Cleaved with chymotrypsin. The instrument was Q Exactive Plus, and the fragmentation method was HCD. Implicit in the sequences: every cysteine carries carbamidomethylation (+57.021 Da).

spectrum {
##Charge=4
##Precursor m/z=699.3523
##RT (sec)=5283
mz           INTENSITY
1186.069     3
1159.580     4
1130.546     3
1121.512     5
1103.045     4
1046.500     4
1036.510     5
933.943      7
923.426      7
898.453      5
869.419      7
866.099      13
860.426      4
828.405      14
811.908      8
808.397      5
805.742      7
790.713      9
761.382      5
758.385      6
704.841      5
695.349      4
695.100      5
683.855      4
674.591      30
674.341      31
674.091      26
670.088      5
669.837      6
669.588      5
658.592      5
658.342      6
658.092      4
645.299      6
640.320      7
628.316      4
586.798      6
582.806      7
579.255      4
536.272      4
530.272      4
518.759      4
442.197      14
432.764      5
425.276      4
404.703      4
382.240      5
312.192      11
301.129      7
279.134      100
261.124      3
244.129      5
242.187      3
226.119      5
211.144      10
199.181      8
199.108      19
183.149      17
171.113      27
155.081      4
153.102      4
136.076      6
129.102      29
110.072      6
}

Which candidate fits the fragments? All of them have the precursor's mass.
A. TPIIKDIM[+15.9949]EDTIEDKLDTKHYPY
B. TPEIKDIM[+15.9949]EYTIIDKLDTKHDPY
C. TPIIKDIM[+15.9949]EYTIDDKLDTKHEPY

It is A, TPIIKDIM[+15.9949]EDTIEDKLDTKHYPY.

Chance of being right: 99%
Peak identities: imm H (110.072) | imm Y (136.076) | a2 (171.113) | internal-PI-CO (183.149) | b2 (199.108) | internal-PI (211.144) | internal-IK (242.187) | internal-KD (244.129) | y2-H2O (261.124) | y2 (279.134) | internal-HY (301.129) | b3 (312.192) | b7-H2O++ (382.240) | y6++ (404.703) | b4 (425.276) | y3 (442.197) | y8++ (518.759) | internal-TKHY (530.272) | y4 (579.255) | y9++ (582.806) | b10++ (586.798) | b11-H2O++ (628.316) | y10++ (640.320) | y22++++ (674.091) | y22++++ M+1 (674.341) | y22++++ M+2 (674.591) | parent-NH3++++ (695.100) | parent-NH3++++ M+1 (695.349) | y11++ (704.841) | b13++ (758.385) | y12++ (761.382) | y19+++ (790.713) | y6 (808.397) | y13++ (811.908) | y20+++ (828.405) | y21+++ (866.099) | y14++ (869.419) | y22+++ (898.453) | y7 (923.426) | y15++ (933.943) | y8 (1036.510) | y18++ (1121.512)